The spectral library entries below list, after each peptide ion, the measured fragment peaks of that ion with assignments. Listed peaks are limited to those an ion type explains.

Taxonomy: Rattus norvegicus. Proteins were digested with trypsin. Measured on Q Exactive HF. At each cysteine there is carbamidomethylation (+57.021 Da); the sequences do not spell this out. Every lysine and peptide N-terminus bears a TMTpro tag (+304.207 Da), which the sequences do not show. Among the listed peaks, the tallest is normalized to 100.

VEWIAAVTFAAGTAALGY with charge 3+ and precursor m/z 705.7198
120.081 / 13 (imm. F)
136.076 / 15 (imm. Y)
143.082 / 3 (AA internal)
159.092 / 8 (imm. W)
171.113 / 3 (AV internal)
182.081 / 24 (y1)
239.103 / 21 (y2)
249.123 / 3 (TF internal)
301.150 / 6 (AAGT internal)
320.161 / 4 (TFA internal)
352.187 / 3 (y3)
404.283 / 7 (b1)
533.325 / 25 (b2)
691.410 / 6 (a3)
719.405 / 100 (b3)
804.493 / 6 (a4)
832.489 / 74 (b4)
903.526 / 85 (b5)
974.563 / 67 (b6)
1073.632 / 25 (b7)
1156.668 / 43 (b8-H2O)
1174.679 / 24 (b8)
1303.737 / 22 (b9-H2O)
1392.786 / 7 (b10)
Posterior probability: 99%

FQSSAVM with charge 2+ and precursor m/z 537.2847
120.081 / 100 (imm. F)
150.058 / 26 (y1)
249.127 / 14 (y2)
305.215 / 37 (tag ion)
452.283 / 42 (b1)
580.341 / 17 (b2)
667.375 / 17 (b3)
736.395 / 49 (b4-H2O)
754.406 / 53 (b4)
797.448 / 20 (a5)
807.434 / 18 (b5-H2O)
825.443 / 74 (b5)
Posterior probability: 99%

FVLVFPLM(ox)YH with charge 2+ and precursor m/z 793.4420
110.071 / 23 (imm. H)
120.081 / 95 (imm. F)
156.077 / 55 (y1)
319.140 / 24 (y2)
551.353 / 22 (b2)
612.315 / 19 (y5-CH4SO)
664.436 / 35 (b3)
676.313 / 22 (y5)
763.505 / 83 (b4)
910.573 / 100 (b5)
Posterior probability: 95%
Next best: FVLVFP(ox)LMYH, 5%

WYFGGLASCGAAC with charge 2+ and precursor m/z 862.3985
120.081 / 32 (imm. F)
179.048 / 56 (y1)
250.086 / 36 (y2)
305.214 / 20 (tag ion)
491.294 / 22 (b1)
654.357 / 22 (b2)
801.425 / 23 (b3)
915.468 / 100 (b5)
1000.558 / 14 (a6)
1028.553 / 48 (b6)
1099.589 / 29 (b7)
Posterior probability: 99%